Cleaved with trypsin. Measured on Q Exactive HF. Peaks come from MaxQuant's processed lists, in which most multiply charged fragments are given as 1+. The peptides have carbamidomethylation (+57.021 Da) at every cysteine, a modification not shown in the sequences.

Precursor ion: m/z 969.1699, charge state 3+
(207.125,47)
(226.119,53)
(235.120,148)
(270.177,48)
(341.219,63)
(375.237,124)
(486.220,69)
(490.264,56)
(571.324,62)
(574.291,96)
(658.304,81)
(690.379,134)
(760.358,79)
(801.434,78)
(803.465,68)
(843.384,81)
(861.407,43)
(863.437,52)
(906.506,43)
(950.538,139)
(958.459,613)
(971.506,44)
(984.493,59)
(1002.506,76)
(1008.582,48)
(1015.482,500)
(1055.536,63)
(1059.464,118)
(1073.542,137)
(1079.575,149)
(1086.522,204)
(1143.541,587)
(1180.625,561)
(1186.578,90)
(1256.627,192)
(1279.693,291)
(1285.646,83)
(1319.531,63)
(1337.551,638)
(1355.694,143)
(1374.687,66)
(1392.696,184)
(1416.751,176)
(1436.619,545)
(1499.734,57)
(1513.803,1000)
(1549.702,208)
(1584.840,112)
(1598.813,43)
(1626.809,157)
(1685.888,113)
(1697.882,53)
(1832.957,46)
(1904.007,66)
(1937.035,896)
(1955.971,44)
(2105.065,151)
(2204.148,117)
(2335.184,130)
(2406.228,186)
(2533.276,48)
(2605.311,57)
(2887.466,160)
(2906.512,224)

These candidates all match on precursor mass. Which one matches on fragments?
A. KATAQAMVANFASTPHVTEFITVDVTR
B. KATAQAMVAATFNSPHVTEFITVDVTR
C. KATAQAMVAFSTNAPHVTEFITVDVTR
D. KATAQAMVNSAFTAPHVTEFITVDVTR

Choice D, KATAQAMVNSAFTAPHVTEFITVDVTR. b and y ions matched in the spectrum: 21 for A, 21 for B, 22 for C and 27 for D.

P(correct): 0.99
Ions assigned: 1513.80 (y13), 1180.63 (y10), 1279.69 (y11), 2406.23 (y22), 1392.70 (b14), 1416.75 (y12), 1626.81 (b16), 2105.07 (y19), 1079.58 (y9), 235.12 (int PH), 950.54 (y8), 1073.54 (b11), 690.38 (y6), 2335.18 (y21), 375.24 (y3), 2204.15 (y20), 1685.89 (y15), 1584.84 (y14), 801.43 (b8), 1002.51 (b10), 803.47 (y7), 1374.69 (b14-H2O), 1904.01 (y17), 1055.54 (b11-H2O), 571.32 (b6), 984.49 (b10-H2O), 2605.31 (y24), 490.26 (y4), 863.44 (b17++), 207.13 (int PH-CO), 1832.96 (y16), 1955.97 (b19), 1598.81 (a16)